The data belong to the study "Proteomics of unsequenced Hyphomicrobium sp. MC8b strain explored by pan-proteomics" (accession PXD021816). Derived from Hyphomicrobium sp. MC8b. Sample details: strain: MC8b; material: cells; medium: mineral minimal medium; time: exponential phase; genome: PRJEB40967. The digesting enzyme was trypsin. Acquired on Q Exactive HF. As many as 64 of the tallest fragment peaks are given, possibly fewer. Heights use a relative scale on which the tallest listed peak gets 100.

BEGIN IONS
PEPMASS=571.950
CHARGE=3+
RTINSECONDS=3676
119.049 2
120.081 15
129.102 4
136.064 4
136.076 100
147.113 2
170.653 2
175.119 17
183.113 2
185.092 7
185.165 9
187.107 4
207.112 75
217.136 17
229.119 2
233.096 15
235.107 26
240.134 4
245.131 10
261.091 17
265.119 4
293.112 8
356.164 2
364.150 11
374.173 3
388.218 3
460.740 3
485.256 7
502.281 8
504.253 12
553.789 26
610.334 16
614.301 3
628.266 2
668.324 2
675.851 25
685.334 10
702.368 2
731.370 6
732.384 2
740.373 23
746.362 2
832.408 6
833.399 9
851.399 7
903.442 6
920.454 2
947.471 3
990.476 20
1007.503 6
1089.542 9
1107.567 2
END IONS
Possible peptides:
1) AYEMIVSAFAEGNRR | 99%
Modifications: none | Elemental formula: C74H116N22O23S | Explained intensity: 88% | Bonds covered: 9 of 14 | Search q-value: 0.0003 | Source protein: Import inner membrane translocase subunit Tim44 (HYPDE_39673, N0B999) | Neutral mass: 1712.828 Da
Fragment assignments:
175.119,y1
502.281,y4
702.368,y6
920.454,y8
460.740,y8++
1007.503,y9
504.253,y9++
553.789,y10++
610.334,y11++
675.851,y12++
740.373,y13++
235.107,b2
364.150,b3
485.256,y4-NH3
614.301,y5-NH3
685.334,y6-NH3
832.408,y7-NH3
903.442,y8-NH3
990.476,y9-NH3
1089.542,y10-NH3
731.370,y13-H2O++
207.112,a2
187.107,int. VS
217.136,int. MI-CO
233.096,int. EM-CO
245.131,int. MI
261.091,int. EM
265.119,int. YE-CO
293.112,int. YE
356.164,int. EMI-H2O
374.173,int. EMI
120.081,imm F
136.076,imm Y